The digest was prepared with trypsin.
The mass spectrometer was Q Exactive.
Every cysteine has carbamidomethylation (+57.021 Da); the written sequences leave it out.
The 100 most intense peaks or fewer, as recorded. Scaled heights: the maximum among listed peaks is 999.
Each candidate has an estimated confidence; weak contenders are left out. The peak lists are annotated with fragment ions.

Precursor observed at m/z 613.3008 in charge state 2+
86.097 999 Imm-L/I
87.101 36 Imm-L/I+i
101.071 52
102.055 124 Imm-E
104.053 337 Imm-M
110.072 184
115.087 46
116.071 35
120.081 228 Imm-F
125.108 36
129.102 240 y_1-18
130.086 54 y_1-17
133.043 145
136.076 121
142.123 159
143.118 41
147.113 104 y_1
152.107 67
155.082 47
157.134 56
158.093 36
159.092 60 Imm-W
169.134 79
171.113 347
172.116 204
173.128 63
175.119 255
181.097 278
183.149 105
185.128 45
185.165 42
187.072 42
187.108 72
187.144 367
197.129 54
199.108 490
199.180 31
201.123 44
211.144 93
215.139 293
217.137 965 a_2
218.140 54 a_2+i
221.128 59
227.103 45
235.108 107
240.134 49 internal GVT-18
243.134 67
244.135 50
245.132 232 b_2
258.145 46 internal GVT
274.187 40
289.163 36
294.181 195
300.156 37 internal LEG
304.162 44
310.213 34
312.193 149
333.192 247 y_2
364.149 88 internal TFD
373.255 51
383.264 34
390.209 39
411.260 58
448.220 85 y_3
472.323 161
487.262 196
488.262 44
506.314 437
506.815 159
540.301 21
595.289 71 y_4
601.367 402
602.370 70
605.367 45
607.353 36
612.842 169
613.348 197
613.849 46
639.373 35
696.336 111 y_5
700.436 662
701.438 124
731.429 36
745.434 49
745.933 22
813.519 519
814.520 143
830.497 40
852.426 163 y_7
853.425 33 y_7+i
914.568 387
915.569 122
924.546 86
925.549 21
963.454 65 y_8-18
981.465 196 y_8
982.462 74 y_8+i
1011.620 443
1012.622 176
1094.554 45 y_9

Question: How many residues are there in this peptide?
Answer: Length: 10 residues.

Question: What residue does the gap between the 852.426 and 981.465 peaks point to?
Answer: The gap is 129.039, which matches glutamate (E), residue mass 129.043.

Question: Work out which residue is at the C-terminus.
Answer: Lysine, K.

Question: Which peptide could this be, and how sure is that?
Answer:
* MLEGVTFDWK [99%]
Likely interfering peptide: LTPTIVEVVVR [z=2] - 175.119 [y_1], 215.139 [b_2], 274.187 [y_2], 312.193 [b_3], 373.255 [y_3], 472.323 [y_4], 601.367 [y_5], 700.436 [y_6], 813.519 [y_7], 914.568 [y_8], 1011.620 [y_9]